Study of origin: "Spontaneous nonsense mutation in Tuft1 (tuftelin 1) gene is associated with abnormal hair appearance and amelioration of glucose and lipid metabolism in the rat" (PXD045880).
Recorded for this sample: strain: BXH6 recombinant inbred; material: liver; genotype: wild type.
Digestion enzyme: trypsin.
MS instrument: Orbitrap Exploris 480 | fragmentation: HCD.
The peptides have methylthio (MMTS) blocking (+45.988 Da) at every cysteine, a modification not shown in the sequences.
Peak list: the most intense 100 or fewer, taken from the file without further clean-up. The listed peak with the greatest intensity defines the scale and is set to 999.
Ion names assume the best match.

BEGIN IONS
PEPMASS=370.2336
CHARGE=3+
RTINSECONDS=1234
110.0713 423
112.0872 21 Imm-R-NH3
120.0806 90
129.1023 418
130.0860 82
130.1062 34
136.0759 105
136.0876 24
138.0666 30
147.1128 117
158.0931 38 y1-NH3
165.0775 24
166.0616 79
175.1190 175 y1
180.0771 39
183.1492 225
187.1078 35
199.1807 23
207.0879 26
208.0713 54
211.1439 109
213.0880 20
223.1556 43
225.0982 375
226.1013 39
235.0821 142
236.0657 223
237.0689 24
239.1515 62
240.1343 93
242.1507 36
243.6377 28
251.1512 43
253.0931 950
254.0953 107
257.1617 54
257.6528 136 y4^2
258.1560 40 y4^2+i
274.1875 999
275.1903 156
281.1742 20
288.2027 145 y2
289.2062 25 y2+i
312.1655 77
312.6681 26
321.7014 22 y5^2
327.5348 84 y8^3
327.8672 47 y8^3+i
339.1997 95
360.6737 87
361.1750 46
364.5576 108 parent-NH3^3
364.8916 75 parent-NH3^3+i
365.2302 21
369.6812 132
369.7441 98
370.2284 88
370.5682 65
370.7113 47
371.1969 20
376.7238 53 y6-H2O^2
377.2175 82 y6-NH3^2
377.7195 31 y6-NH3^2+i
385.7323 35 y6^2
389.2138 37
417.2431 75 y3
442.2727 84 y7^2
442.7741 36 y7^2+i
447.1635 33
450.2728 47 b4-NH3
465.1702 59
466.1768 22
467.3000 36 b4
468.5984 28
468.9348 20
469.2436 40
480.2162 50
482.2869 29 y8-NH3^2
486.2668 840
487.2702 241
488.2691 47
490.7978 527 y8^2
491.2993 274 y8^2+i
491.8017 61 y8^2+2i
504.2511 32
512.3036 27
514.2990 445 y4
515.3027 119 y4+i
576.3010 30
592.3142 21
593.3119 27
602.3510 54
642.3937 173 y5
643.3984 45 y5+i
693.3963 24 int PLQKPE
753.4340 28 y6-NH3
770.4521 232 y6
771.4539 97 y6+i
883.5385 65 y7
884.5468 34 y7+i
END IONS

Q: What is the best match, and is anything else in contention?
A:
1. KPLQKPEIR 0.99